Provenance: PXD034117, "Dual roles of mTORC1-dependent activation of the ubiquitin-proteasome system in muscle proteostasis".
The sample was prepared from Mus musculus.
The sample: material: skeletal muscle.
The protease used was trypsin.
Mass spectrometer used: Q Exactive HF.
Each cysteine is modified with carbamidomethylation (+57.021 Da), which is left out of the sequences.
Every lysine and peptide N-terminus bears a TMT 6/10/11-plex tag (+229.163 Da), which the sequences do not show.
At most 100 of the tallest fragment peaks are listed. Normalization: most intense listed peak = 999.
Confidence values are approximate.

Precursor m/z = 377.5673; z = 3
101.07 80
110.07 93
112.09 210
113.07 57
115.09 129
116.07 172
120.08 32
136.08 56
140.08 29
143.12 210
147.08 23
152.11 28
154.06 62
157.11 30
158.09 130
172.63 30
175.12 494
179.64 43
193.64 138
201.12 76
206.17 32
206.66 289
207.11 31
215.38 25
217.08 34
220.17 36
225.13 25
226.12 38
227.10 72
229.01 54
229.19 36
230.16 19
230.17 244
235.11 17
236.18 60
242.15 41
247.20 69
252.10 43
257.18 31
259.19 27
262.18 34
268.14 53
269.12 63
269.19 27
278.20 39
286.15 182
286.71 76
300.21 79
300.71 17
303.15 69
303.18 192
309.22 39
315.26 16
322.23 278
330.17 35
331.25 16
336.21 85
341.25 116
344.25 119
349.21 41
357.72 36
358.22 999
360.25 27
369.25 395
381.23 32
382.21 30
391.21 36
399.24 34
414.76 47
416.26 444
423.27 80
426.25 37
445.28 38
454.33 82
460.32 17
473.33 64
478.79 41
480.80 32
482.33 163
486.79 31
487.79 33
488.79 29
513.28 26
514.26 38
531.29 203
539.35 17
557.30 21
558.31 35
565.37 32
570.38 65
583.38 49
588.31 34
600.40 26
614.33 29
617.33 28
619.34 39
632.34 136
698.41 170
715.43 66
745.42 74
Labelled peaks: y(1) +R 175.12, y(2) +Q 303.18, y(3) +L 416.26, y(4) +D 531.29, y(5) +T 632.34, y(6) +L 745.42, b(1)^2 +R 193.64, b(3) +LT 600.40, b(3)^2 300.71, b(4) +D 715.43, b(4)^2 358.22, b(5)^2 +L 414.76, b(6)^2 +Q 478.79, y(1)-H2O 157.11, y(1)-NH3 158.09, y(2)-NH3 286.15, y(3)-NH3 399.24, y(4)-H2O 513.28, y(4)-NH3 514.26, y(5)-H2O 614.33, b(2)-NH3 482.33, b(3)-NH3 583.38, b(4)-NH3 698.41, b(4)-H2O^2 349.21, int. TD 217.08, int. LQ 242.15, int. LTD 330.17, imm. Q 101.07, imm. R-NH3 112.09, tag ion 230.17
Best candidate: RLTDLQR [99%]
Formula: C45[13C]4H88N15[15N]O14 | Matched intensity: 50% | Backbone bonds with an ion: 6 of 6 | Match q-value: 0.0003 | Taxon: Mus musculus | Residues the ladder does not order: none